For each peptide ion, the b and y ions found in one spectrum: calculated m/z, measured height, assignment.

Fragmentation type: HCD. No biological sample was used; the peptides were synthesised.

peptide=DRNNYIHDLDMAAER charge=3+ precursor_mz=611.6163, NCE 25
[
175.119   28 = y1
332.146   7 = b5++
446.236   14 = y4
457.217   68 = b7++
500.221   12 = b4
514.731   100 = b8++
529.240   76 = y9++
571.273   37 = b9++
577.276   31 = y5
585.782   11 = y10++
628.786   58 = b10++
663.284   28 = b5
692.303   47 = y6
694.307   13 = b11++
729.825   12 = b12++
776.369   83 = b6
805.387   44 = y7
829.865   8 = b14++
920.414   67 = y8
1057.473   23 = y9
]

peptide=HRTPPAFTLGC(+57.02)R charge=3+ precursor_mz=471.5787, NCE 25
[
175.119   5 = y1
198.111   1 = b3++
246.638   2 = b4++
253.131   10 = y4++
294.167   6 = b2
295.164   19 = b5++
303.655   11 = y5++
330.682   61 = b6++
335.150   4 = y2
377.189   11 = y6++
392.171   100 = y3
395.215   8 = b3
404.217   60 = b7++
454.741   56 = b8++
461.234   3 = y8++
505.255   81 = y4
509.761   12 = y9++
511.283   10 = b9++
539.793   3 = b10++
560.284   1 = y10++
606.303   91 = y5
619.809   1 = b11++
638.335   5 = y11++
660.358   64 = b6
753.371   32 = y6
807.426   27 = b7
824.408   13 = y7
908.474   8 = b8
921.461   5 = y8
]

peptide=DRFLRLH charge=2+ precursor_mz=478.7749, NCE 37
[
156.077   100 = y1
269.161   13 = y2
272.135   12 = b2
343.211   5 = y5++
344.698   30 = b5++
401.240   6 = b6++
419.204   8 = b3
421.261   62 = y6++
425.262   9 = y3
532.288   12 = b4
538.346   14 = y4
685.414   30 = y5
801.473   3 = b6
]

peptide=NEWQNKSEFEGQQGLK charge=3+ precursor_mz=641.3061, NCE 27
[
147.113   9 = y1
244.093   36 = b2
260.197   3 = y2
315.682   1 = y6++
317.218   7 = y3
430.172   12 = b3
444.204   2 = b7++
445.277   7 = y4
453.738   7 = y8++
508.725   1 = b8++
558.231   3 = b4
573.336   3 = y5
582.259   2 = b9++
625.822   5 = y11++
630.357   49 = y6
646.781   1 = b10++
672.274   2 = b5
682.844   20 = y12++
746.873   24 = y13++
759.400   28 = y7
800.369   1 = b6
839.913   100 = y14++
887.401   4 = b7
904.434   6 = y15++
906.468   26 = y8
1016.443   9 = b8
1035.510   8 = y9
1122.543   16 = y10
1163.512   2 = b9
1250.638   3 = y11
1364.680   4 = y12
]

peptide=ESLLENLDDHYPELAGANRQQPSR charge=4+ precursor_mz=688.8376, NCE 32
[
175.119   20 = y1
217.082   16 = b2
330.166   8 = b3
507.265   8 = y9++
542.784   15 = y10++
575.292   7 = y15+++
599.326   17 = y11++
613.635   11 = y16+++
651.977   12 = y17+++
663.847   7 = y12++
689.672   29 = y18+++
712.374   100 = y13++
727.686   46 = y19+++
770.700   75 = y20+++
793.905   40 = y14++
808.395   57 = y21+++
846.089   15 = y22+++
862.435   18 = y15++
919.948   14 = y16++
977.462   21 = y17++
]

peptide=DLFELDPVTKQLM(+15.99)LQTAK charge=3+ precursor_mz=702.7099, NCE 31
[
147.113   11 = y1
218.150   8 = y2
229.118   51 = b2
319.198   13 = y3
376.187   18 = b3
410.733   1 = y7++
447.256   6 = y4
505.229   18 = b4
538.810   4 = y9++
560.340   9 = y5
589.334   15 = y10++
618.313   2 = b5
638.868   2 = y11++
687.395   100 = y12++
707.376   11 = y6
733.340   1 = b6
744.908   27 = y13++
801.450   30 = y14++
820.460   11 = y7
865.971   27 = y15++
894.466   1 = b15++
929.461   1 = b8
939.506   31 = y16++
948.518   13 = y8
1076.613   7 = y9
1177.661   13 = y10
1276.729   1 = y11
1373.782   5 = y12
1488.809   1 = y13
]

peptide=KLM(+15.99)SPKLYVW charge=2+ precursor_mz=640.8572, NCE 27
[
205.097   100 = y1
242.186   6 = b2
304.166   38 = y2
389.222   19 = b3
407.746   4 = b7++
467.229   4 = y3
476.254   12 = b4
489.278   30 = b8++
538.812   74 = b9++
573.307   2 = b5
576.810   3 = y9++
701.401   15 = b6
805.461   7 = y6
814.486   15 = b7
892.493   12 = y7
977.549   32 = b8
1039.528   14 = y8
1152.612   11 = y9
]

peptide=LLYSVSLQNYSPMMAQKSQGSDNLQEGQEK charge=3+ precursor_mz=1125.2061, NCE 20
[
227.175   27 = b2
276.155   3 = y2
390.239   11 = b3
461.235   9 = y4
477.271   13 = b4
576.339   12 = b5
590.278   5 = y5
663.371   9 = b6
718.337   6 = y6
774.368   16 = y14++
776.455   5 = b7
831.421   2 = y7
838.398   8 = y15++
873.916   17 = y16++
904.514   11 = b8
939.437   8 = y17++
945.464   10 = y8
1004.957   2 = y18++
1018.557   5 = b9
1053.483   52 = y19++
1060.491   4 = y9
1085.537   3 = b19++
1096.999   53 = y20++
1147.523   4 = y10
1178.531   30 = y21++
1181.620   9 = b10
1204.544   13 = y11
1215.077   2 = b22++
1235.552   49 = y22++
1268.652   6 = b11
1299.582   50 = y23++
1332.603   4 = y12
1356.124   28 = y24++
1392.670   3 = b25++
1399.640   100 = y25++
1419.635   6 = y13
1449.174   18 = y26++
1457.192   2 = b26++
1492.690   22 = y27++
1547.730   2 = y14
1574.222   14 = y28++
]

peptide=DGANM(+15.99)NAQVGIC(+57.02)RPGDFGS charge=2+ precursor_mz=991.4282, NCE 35
[
106.050   1 = y1
163.071   1 = y2
173.056   11 = b2
244.093   12 = b3
310.140   1 = y3
358.136   13 = b4
505.171   14 = b5
579.241   31 = y6
619.214   5 = b6
690.251   13 = b7
735.342   18 = y7
818.310   5 = b8
895.373   39 = y8
917.378   3 = b9
1008.457   11 = y9
1065.478   100 = y10
1164.547   41 = y11
1292.605   22 = y12
1363.642   11 = y13
1477.685   3 = y14
]